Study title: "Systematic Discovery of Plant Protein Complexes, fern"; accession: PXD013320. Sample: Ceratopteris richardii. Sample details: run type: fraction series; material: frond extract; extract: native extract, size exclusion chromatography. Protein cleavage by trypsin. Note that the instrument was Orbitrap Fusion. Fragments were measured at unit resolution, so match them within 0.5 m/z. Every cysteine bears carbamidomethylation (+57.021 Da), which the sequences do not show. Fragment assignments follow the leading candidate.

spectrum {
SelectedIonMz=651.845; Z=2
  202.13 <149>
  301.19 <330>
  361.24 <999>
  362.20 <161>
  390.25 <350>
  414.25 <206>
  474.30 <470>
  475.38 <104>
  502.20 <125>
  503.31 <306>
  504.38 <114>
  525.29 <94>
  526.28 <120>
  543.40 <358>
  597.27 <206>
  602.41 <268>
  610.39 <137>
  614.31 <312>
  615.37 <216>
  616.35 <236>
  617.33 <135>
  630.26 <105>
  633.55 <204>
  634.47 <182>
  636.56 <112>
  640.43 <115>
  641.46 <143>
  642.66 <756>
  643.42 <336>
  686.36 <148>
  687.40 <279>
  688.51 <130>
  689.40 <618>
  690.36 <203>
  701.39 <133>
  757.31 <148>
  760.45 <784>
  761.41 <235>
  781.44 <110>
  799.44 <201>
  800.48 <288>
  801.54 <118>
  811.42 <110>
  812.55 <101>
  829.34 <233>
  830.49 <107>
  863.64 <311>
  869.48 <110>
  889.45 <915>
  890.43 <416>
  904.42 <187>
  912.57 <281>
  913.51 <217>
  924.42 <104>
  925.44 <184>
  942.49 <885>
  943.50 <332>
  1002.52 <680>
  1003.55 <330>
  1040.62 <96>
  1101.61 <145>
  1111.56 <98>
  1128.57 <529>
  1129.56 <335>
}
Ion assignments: b(2) 202.13; b(3) 301.19; y(2) 361.24; y(2) 13C 362.20; b(4) 414.25; y(3) 474.30; y(3) 13C 475.38; b(5)-H2O 525.29; b(5)-NH3 526.28; b(5) 543.40; b(6)-NH3 597.27; y(4) 602.41; b(6) 614.31; parent-H2O++ 642.66; y(5) 689.40; y(5) 13C 690.36; b(7) 701.39; y(6) 760.45; y(6) 13C 761.41; b(8)-H2O 811.42; b(8) 829.34; b(8) 13C 830.49; y(7) 889.45; y(7) 13C 890.43; b(9)-H2O 924.42; b(9)-NH3 925.44; b(9) 942.49; b(9) 13C 943.50; y(8) 1002.52; y(8) 13C 1003.55; y(9) 1101.61; b(10)-NH3 1111.56; b(10) 1128.57; b(10) 13C 1129.56
Rank 1: SNVLEASQLWR
Confidence in the match: almost certain, 99%
Monoisotopic mass: 1301.6728 Da
Protein: 3-isopropylmalate dehydrogenase (KP509_37G068000, A0A8T2Q8P5)
Residues: 257-267
Taxon: Ceratopteris richardii
Order not shown by the fragments: S1-N2